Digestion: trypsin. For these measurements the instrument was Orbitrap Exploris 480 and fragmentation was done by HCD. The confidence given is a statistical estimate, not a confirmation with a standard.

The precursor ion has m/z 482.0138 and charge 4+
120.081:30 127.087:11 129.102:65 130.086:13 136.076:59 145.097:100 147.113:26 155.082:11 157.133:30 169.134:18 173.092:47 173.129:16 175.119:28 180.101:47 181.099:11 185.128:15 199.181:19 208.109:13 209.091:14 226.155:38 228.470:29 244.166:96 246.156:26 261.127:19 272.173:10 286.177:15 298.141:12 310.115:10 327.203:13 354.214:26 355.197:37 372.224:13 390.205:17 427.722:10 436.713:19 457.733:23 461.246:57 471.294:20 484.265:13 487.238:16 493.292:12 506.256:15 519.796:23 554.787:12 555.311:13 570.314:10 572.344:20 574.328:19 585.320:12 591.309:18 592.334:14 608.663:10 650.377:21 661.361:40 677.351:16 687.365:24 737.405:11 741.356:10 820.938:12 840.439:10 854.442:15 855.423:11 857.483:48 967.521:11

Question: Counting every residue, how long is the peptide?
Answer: The peptide is 17 residues long.

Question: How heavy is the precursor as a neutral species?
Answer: 1924.026 Da [(m/z − 1.00728) × 4].

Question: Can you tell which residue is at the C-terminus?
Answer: K, lysine.

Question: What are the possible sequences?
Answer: TALLDRKPEDVDTVQPK (99%)

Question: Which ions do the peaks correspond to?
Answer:
ion	m/z
y1+	147.113
y2+	244.166
y3+	372.224
y4+	471.294
y5+	572.344
y6+	687.365
y16+++	608.663
b2+	173.092
b3+	286.177
b10++	570.314
b12++	677.351
y1-H2O+	129.102
y1-NH3+	130.086
y2-H2O+	226.155
y3-H2O+	354.214
y3-NH3+	355.197
y5-NH3+	555.311
b2-H2O+	155.082
a2+	145.097
Probable second peptide in the scan: LM[Oxidation]TPKPVSIATNR (3+), giving y1+ 175.119, b2+ 261.127, y4+ 461.246, y5+ 574.328, y6+ 661.361, y8+ 857.483